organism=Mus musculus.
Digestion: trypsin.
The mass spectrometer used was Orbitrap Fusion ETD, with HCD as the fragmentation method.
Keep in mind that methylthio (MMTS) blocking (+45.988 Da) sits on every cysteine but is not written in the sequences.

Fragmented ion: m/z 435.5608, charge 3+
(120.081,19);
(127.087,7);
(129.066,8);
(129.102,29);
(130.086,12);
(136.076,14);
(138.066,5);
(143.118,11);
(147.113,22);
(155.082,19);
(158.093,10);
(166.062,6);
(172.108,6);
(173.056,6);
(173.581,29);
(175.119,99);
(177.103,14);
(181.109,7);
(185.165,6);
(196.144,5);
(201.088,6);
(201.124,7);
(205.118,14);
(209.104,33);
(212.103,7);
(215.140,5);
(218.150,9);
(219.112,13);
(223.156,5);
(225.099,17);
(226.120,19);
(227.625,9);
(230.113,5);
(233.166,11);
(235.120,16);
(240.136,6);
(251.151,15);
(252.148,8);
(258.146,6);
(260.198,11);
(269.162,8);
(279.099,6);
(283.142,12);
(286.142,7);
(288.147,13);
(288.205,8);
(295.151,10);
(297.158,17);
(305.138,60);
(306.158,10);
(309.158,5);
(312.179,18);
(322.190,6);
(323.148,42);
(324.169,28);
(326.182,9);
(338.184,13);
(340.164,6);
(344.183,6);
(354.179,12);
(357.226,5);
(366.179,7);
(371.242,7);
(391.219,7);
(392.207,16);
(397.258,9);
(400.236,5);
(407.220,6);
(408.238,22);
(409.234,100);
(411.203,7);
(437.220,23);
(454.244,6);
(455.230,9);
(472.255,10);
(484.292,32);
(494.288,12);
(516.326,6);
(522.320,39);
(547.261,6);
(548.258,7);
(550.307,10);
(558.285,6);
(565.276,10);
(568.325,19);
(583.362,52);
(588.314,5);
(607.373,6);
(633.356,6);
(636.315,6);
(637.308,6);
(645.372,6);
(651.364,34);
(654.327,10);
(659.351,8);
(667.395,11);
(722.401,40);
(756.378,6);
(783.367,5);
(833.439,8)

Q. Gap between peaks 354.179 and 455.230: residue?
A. The spacing comes out at 101.051. That corresponds to threonine (T), residue mass 101.048.

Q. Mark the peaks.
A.
* 175.119 = y1
* 312.179 = y2
* 409.234 = y3
* 205.118 = y3^2
* 522.320 = y4
* 651.364 = y5
* 326.182 = y5^2
* 722.401 = y6
* 155.082 = b2
* 226.120 = b3
* 297.158 = b4
* 354.179 = b5
* 455.230 = b6
* 654.327 = b8
* 783.367 = b9
* 158.093 = y1-17
* 295.151 = y2-17
* 391.219 = y3-18
* 392.207 = y3-17
* 633.356 = y5-18
* 833.439 = y7-17
* 437.220 = b6-18
* 565.276 = b7-18
* 636.315 = b8-18
* 637.308 = b8-17
* 127.087 = a2
* 269.162 = a4
* 212.103 = int(AGT-18)
* 230.113 = int(AGT)

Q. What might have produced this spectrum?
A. PGAAGTQAELPHR, probability 99%